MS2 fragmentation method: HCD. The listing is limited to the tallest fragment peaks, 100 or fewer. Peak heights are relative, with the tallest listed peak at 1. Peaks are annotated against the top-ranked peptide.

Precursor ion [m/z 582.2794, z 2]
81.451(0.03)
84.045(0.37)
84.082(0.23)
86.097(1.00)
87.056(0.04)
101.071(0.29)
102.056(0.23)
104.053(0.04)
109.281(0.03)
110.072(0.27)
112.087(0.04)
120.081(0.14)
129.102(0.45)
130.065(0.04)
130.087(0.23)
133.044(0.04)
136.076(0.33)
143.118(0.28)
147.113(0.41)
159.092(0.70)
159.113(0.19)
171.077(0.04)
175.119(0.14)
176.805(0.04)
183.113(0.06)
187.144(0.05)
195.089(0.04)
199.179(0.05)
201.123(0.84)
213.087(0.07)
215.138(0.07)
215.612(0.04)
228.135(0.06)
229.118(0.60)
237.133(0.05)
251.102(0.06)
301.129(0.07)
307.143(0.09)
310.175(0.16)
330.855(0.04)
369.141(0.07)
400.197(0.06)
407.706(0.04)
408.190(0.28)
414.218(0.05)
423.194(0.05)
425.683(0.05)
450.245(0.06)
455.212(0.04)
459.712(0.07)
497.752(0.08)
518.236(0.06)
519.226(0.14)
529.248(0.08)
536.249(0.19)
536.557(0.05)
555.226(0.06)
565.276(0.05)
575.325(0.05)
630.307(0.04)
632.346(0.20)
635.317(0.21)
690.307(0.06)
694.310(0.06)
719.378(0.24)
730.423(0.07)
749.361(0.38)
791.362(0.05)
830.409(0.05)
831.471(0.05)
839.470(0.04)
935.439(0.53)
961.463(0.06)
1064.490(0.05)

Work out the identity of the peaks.
m/z 147.113: y(1)+
m/z 307.143: y(2)+
m/z 408.190: y(3)+
m/z 536.249: y(4)+
m/z 635.317: y(5)+
m/z 749.361: y(6)+
m/z 935.439: y(7)+
m/z 1064.490: y(8)+
m/z 229.118: b(2)+
m/z 129.102: y(1)-H2O+
m/z 130.087: y(1)-NH3+
m/z 518.236: y(4)-H2O+
m/z 519.226: y(4)-NH3+
m/z 459.712: y(7)-NH3++
m/z 201.123: a(2)+
m/z 228.135: int VQ
m/z 301.129: int WN
m/z 400.197: int WNV
m/z 84.045: imm(E-H2O)
m/z 84.082: imm(K-NH3)
m/z 87.056: imm(N)
m/z 101.071: imm(Q)
m/z 102.056: imm(E)
m/z 133.044: imm(C(cam))
m/z 159.092: imm(W)

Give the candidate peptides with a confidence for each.
VEWNVQTC(cam)K - 0.99